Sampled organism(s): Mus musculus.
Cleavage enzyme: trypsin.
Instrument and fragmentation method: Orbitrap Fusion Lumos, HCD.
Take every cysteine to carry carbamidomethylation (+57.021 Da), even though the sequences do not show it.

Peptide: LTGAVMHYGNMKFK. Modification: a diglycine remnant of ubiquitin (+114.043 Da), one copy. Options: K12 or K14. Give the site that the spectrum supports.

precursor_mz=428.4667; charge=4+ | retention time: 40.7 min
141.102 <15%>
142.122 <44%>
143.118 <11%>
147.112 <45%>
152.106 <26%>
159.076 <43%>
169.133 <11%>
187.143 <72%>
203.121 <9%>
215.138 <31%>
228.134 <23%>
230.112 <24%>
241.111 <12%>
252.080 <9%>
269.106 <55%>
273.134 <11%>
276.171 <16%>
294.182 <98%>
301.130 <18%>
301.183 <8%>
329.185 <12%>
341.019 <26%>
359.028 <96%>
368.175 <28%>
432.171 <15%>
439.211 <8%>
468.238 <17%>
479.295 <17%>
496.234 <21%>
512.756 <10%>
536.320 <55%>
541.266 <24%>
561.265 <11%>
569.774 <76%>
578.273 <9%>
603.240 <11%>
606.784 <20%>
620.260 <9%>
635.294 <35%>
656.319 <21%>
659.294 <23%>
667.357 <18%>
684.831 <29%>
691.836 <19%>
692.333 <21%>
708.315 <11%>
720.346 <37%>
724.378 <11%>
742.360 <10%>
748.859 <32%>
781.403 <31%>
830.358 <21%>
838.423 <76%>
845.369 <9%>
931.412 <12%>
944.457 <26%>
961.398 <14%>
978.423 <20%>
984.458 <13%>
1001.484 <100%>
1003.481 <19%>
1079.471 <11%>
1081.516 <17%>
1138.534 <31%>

Looking at y1 at 147.112 and y2 at 294.182, the match is with K12, not with K14. Modification site K12, peptide LTGAVMHYGNMK[GG]FK.

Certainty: 0.99
Annotation:
y1	147.112
internal-TG	159.076
a2	187.143
b2	215.138
internal-GAV	228.134
internal-TGA	230.112
internal-MH-CO	241.111
internal-MH	269.106
internal-HY-CO	273.134
y2-H2O	276.171
y2	294.182
internal-HY	301.130
internal-VMH	368.175
internal-MHY	432.171
internal-AVMH	439.211
y3	536.320
y8-NH3^2+	561.265
y8^2+	569.774
y9^2+	635.294
y4	667.357
y10^2+	684.831
y11^2+	720.346
y12^2+	748.859
y5	781.403
y6	838.423
y7-NH3	984.458
y7	1001.484
y8	1138.534